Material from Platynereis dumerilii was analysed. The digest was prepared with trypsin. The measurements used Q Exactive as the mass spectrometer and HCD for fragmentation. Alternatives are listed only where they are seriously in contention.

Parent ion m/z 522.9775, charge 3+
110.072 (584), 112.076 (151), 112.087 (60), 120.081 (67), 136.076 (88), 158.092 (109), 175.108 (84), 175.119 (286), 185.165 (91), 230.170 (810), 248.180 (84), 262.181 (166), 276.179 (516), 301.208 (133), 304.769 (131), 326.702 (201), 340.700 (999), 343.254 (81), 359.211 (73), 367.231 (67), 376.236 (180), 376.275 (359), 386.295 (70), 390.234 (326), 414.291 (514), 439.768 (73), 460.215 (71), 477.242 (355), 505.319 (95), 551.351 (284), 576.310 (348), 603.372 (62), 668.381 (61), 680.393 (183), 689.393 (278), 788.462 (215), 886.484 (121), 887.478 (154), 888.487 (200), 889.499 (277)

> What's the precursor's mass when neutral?
Taking the proton mass 1.00728 off the m/z and then multiplying by 3 gives 1565.911 Da.

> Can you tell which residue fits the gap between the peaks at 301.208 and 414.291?
A residue mass of 113.084, that of leucine or isoleucine (L/I), matches the observed gap of 113.083.

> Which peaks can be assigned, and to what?
110.072: imm H, 112.087: imm R-NH3, 158.092: y1-NH3, 175.119: y1, 230.170: whole tag, 276.179: b3^2+, 301.208: b1, 386.295: a2, 390.234: b5^2+, 414.291: b2, 439.768: b6^2+, 460.215: y5-NH3, 477.242: y5, 551.351: b3, 576.310: y6, 689.393: y7, 788.462: y8

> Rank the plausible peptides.
- [TMT6plex]-AIHDIVLVGGSTR: 99%

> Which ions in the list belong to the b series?
b1, b2, b3, b5 and b6.

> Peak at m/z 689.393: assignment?
The peak at m/z 689.393 comes from y7, that is, the last 7 residues (LVGGSTR), charge 1+.